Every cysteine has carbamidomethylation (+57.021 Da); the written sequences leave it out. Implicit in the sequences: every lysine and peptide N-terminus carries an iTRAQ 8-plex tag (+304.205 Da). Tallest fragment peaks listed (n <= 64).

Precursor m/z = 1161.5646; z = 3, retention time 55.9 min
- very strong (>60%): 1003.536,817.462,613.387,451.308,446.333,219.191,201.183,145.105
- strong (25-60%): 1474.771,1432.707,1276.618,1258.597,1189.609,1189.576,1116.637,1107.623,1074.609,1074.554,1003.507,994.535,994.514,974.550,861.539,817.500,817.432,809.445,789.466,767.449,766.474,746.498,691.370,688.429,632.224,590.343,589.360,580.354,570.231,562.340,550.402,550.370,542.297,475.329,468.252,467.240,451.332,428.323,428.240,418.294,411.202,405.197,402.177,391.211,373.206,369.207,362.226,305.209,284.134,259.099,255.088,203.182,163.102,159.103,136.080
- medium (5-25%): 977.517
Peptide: GLNVEGEADSWDFGVGAGFYLNATQEK (prob. 90%)
Modified residues: only the fixed ones | Molecular formula: C142[13C]14H232N38[15N]2O50 | Theoretical neutral mass: 3481.7251 Da | Error: -15.3 ppm | Share of listed intensity explained: 32% | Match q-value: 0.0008 | Observed mass: 3481.672 Da | Order not fixed by the main ion series: L2-N3, G6-E7, W11-A17, G18-Y20, N22-A23, T24-Q25
Peak identities:
305.209  tag ion
362.226  b1
451.308  y1
562.340  y2-H2O
580.354  y2
589.360  b3
688.429  b4
789.466  a5
809.445  y4
817.462  b5
977.517  y6-NH3
994.535  y6
1003.536  b7
1074.554  b8
1107.623  y7
1189.609  b9
1258.597  b10-H2O
1276.618  b10
1474.771  y10

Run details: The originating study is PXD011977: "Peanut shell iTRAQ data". The sample analysed here came from Arachis hypogaea. Conditions of this sample: run type: fraction series; material: shell; extract: high-pH reversed-phase peptide fraction; itraq channels: mixed treatment conditions. Enzyme: trypsin. MS used: TripleTOF 5600.